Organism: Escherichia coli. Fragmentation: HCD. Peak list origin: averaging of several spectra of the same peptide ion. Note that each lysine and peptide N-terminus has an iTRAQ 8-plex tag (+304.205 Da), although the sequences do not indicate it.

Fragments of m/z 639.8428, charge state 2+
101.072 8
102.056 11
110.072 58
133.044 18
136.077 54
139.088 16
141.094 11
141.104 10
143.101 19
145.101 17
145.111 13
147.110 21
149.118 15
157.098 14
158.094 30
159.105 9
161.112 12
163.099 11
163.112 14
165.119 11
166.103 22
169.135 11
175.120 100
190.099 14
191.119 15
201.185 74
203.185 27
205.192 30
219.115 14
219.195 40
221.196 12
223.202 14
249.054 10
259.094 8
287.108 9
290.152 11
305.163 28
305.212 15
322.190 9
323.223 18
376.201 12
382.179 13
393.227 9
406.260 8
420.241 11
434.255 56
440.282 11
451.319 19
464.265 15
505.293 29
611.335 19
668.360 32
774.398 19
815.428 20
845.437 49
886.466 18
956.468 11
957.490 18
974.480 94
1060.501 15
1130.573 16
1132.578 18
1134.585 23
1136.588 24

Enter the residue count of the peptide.
Peptide length = 8 residues.

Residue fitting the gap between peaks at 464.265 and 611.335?
gap=147.070; residue=phenylalanine (F); residue mass=147.068

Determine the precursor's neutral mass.
Take the m/z, subtract 1.00728, multiply what remains by 2, and you get 1277.671 Da.

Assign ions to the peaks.
Imm-E = 102.056, Imm-Y = 136.077, y1-NH3 = 158.094, y1 = 175.120, FAA internal = 290.152, y2-NH3 = 305.163, intact tag = 305.212, y2 = 322.190, y3-NH3 = 376.201, AYF internal = 382.179, y3 = 393.227, a1 = 406.260, b1 = 434.255, y4 = 464.265, b2 = 505.293, y5 = 611.335, b3 = 668.360, y6 = 774.398, b4 = 815.428, y7 = 845.437, b5 = 886.466

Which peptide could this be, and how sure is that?
EAYFAAFR (0.99)

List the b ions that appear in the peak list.
b1, b2, b3, b4 and b5.

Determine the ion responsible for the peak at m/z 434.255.
The peak at m/z 434.255 belongs to b1, i.e. the first residue (E), charge 1+.